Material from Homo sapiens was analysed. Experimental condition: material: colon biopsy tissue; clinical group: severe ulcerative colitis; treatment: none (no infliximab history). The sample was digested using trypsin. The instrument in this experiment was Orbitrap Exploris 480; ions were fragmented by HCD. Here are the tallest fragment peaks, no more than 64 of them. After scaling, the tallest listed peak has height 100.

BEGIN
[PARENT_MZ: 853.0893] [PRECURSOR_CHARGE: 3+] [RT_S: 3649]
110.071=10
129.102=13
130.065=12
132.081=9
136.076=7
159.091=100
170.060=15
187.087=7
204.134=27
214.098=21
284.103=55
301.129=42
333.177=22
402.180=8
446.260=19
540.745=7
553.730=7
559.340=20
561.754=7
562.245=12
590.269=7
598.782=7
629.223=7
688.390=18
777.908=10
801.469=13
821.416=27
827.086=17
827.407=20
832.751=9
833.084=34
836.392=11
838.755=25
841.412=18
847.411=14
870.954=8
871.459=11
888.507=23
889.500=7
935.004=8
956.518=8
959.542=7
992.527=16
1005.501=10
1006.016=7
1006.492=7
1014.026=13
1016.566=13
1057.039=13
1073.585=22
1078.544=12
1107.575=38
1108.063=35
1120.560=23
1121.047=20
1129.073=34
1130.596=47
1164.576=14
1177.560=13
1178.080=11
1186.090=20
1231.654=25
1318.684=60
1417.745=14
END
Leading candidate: WNTEDK[Carbamyl]VSHVSTGGGASLELLEGK
Chance of being right: 90%
Theoretical neutral mass: 2556.2456 Da | Precursor mass error: +0.2 ppm | Share of listed intensity explained: 66% | Neutral mass: 2556.246 Da
Assigned peaks:
Imm-H	110.071
y1-18	129.102
Imm-W	159.091
y2	204.134
b2-17	284.103
b2	301.129
y3	333.177
b3	402.180
y4	446.260
y5	559.340
b9-18(2+)	561.754
b9-17(2+)	562.245
b5-17	629.223
y6	688.390
y16(2+)	777.908
y7	801.469
y17(2+)	821.416
precursor-17(3+)	847.411
y18(2+)	870.954
y18(2+) iso1	871.459
y8	888.507
y19(2+)	956.518
y9	959.542
y20-17(2+)	1005.501
y20(2+)	1014.026
y10	1016.566
y11	1073.585
y21(2+)	1078.544
y22-17(2+)	1120.560
y22(2+)	1129.073
y12	1130.596
b22(2+)	1177.560
y23(2+)	1186.090
y13	1231.654
y14	1318.684
y15	1417.745